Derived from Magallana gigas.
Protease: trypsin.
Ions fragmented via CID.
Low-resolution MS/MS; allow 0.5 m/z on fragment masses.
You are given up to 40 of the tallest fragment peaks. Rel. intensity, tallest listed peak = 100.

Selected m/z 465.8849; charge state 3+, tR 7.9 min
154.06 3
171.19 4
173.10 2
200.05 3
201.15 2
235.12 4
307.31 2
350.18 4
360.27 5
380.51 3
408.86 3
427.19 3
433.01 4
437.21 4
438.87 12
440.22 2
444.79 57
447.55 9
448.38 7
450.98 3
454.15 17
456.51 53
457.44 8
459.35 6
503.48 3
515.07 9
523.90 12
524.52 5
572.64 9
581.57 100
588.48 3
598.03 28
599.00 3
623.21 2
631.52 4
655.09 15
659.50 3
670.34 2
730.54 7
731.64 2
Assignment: SM[Oxidation]DEGTKQLNEK (very high, 99%)
Modified residues: oxidation on M2
Molecular formula: C55H94N16O24S
Mass error: -1.4 ppm
Intensity explained: 42%
Cleavages seen: 7 of 11
Protein: Myosin heavy chain, striated muscle (CGI_10025109, K1QRU8)
Protein positions: 1073-1084
Observed mass: 1394.633 Da
Stretches of unproven order: G5-T6, L9-K12
Peak assignments: {"503.48": "y4", "631.52": "y5 +Q", "380.51": "y6^2+ +K", "459.35": "y8^2+ +GT", "523.90": "y9^2+ +E", "581.57": "y10^2+ +D", "655.09": "y11^2+ +M[Oxidation]", "235.12": "b2 +SM[Oxidation]", "350.18": "b3 +D", "447.55": "b8^2+", "515.07": "y9-H2O^2+", "572.64": "y10-H2O^2+"}